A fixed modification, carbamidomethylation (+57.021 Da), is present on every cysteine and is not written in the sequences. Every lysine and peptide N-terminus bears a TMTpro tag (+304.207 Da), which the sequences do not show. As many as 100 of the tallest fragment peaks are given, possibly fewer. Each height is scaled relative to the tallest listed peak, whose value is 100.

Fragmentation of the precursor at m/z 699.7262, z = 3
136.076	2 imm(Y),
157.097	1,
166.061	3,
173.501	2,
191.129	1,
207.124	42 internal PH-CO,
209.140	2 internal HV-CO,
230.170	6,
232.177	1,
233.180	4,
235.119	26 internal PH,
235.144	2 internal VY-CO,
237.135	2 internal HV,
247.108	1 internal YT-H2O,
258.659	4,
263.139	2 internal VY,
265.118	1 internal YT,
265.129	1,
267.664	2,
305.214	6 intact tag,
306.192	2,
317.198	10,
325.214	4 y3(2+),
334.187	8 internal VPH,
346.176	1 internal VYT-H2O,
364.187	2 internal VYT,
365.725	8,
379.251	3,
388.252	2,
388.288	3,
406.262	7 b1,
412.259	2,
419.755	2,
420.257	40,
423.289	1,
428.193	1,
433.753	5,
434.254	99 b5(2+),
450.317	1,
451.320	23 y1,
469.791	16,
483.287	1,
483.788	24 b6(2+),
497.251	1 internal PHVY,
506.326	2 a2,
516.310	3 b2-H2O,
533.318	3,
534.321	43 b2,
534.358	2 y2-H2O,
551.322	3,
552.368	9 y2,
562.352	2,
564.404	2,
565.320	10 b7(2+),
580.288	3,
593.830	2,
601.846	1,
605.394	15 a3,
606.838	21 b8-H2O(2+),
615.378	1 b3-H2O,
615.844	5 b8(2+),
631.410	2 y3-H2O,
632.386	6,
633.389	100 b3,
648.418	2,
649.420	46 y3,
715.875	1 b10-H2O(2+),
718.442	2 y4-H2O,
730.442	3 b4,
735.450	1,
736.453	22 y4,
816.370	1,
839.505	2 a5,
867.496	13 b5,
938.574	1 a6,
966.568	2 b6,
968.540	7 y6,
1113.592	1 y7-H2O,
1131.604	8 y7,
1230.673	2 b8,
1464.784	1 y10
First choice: TQVPHVYTMSPTK (prob. 99%)
PTMs: only the fixed ones
Calculated mass: 2096.1585 Da
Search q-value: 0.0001
Neutral mass: 2096.157 Da
Residues the ladder does not order: none

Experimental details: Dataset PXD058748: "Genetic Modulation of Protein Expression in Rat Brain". The biological source of the sample is Rattus norvegicus. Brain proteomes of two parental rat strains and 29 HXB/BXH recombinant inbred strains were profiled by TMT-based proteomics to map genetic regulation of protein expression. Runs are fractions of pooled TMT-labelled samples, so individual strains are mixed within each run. The sample: material: whole brain. Protein digestion was performed with trypsin. MS2 spectra: HCD, acquired on Orbitrap Fusion.